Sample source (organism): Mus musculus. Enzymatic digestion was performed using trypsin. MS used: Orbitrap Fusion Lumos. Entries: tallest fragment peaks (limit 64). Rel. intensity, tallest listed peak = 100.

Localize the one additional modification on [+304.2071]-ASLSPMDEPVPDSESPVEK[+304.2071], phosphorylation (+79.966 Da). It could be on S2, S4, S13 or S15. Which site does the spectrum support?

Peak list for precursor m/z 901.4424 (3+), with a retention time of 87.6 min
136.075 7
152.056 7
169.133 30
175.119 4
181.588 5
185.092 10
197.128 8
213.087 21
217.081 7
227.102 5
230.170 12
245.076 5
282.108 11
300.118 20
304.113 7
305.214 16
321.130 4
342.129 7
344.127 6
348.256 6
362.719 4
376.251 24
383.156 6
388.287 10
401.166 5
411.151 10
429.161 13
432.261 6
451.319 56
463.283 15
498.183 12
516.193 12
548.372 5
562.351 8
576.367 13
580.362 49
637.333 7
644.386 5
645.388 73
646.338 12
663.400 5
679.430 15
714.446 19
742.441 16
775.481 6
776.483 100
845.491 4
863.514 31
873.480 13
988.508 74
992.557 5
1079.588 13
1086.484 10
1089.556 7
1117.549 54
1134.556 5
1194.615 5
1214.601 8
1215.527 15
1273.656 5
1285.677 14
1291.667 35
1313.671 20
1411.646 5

There is a fit between b2 at 463.283 and b3 at 576.367 and S4, and none between b2 at 463.283 and b3 at 576.367 and S2. Supporting ion data: y7 at 1079.588, b8 at 1215.527 and y9 at 1291.667. Fit: S4, not S13. Agreement with y5 at 863.514, b8 at 1215.527 and y9 at 1291.667 is found for S4 but not for S15. The modification resides on S4; written in full, [+304.2071]-ASLS[+79.9663]PMDEPVPDSESPVEK[+304.2071].

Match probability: 99%
Peak annotations:
169.133	PV-CO internal
185.092	SP internal
197.128	PV internal
213.087	PD internal
217.081	SE internal
227.102	EP internal
245.076	DE internal
282.108	PDS-H2O internal
300.118	PDS internal
304.113	SES internal
305.214	whole tag
342.129	DEP internal
344.127	PMD internal
348.256	a1
376.251	b1
401.166	SESP internal
429.161	PDSE internal
432.261	y5++
451.319	y1
463.283	b2
516.193	PDSES internal
548.372	a3
562.351	y2-H2O
576.367	b3
580.362	y2
637.333	y9-H2O++
645.388	b4-H3PO4
646.338	y9++
679.430	y3
742.441	b5-H3PO4
776.483	y4
863.514	y5
873.480	b6-H3PO4
988.508	b7-H3PO4
992.557	y6
1079.588	y7
1086.484	b7
1117.549	b8-H3PO4
1194.615	y8
1214.601	b9-H3PO4
1215.527	b8
1273.656	y9-H2O
1291.667	y9
1313.671	b10-H3PO4
1411.646	b10